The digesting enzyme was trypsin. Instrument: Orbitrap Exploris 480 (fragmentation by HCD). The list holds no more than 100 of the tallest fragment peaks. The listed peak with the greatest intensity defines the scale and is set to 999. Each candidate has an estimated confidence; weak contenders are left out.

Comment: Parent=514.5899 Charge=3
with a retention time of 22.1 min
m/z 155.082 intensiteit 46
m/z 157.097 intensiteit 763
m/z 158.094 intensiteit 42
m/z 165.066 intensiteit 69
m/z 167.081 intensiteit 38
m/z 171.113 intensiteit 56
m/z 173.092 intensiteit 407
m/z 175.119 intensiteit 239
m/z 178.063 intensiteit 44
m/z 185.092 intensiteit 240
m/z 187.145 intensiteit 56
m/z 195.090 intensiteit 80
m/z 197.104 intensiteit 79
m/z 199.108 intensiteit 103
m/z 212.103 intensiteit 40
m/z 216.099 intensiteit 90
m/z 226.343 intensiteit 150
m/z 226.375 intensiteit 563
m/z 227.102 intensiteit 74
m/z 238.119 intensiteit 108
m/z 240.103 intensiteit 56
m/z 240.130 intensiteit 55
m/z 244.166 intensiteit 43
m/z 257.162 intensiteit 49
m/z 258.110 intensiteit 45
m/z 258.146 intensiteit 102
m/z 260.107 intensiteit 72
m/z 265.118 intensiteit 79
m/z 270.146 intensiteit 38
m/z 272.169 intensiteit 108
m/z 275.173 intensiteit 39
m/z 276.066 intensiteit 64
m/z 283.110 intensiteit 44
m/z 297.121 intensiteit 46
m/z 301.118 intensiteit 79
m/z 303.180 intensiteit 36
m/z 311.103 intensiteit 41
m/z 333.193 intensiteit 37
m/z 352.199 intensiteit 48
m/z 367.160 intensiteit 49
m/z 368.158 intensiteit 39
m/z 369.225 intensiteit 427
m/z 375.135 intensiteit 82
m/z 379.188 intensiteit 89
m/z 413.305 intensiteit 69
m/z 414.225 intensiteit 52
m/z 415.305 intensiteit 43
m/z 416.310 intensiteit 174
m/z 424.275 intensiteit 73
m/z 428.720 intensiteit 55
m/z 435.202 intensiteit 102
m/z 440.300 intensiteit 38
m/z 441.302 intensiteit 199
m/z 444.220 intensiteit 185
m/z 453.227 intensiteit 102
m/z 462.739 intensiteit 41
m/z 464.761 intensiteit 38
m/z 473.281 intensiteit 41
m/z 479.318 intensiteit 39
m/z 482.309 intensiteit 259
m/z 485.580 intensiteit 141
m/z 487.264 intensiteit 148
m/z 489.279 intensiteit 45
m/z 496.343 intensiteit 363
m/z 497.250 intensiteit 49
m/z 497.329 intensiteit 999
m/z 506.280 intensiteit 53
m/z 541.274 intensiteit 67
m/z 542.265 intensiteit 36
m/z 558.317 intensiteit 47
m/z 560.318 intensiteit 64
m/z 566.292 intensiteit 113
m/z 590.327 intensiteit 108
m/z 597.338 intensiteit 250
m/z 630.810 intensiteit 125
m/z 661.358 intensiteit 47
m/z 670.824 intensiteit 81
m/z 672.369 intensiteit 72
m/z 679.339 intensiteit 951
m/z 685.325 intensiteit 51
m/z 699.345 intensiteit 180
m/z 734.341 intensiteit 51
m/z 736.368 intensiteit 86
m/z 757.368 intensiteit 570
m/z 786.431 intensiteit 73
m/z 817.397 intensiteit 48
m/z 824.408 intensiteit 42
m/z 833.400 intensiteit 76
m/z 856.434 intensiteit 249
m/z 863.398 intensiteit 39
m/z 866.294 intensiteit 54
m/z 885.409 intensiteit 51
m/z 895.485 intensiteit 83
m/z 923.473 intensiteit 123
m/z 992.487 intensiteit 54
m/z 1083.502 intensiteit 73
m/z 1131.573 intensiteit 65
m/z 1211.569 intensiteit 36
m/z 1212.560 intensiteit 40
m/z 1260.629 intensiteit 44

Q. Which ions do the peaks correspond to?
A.
- y2 +QK, 275.173
- y3 +C[Carbamidomethyl], 435.202
- y6 +PWV, 817.397
- y7++ +R, 487.264
- y9 +AS, 1131.573
- y9++, 566.292
- y10 +E, 1260.629
- y10++, 630.810
- y11++ +P, 679.339
- y11+++, 453.227
- y12+++ +P, 485.580
- b2 +SP, 185.092
- y2-H2O, 257.162
- y2-NH3, 258.146
- y11-NH3++, 670.824
- b2-H2O, 167.081
- a2, 157.097
- internal EASR, 444.220
- internal PEASR, 541.274

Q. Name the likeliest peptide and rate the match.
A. SPPEASRPWVC[Carbamidomethyl]QK (very strong)
Looks chimeric with: TAVC[Carbamidomethyl]DIPPR (2+), giving b2 173.092, y1 175.119, y3 369.225, y4 482.309, y5 597.338, y6 757.368, y7 856.434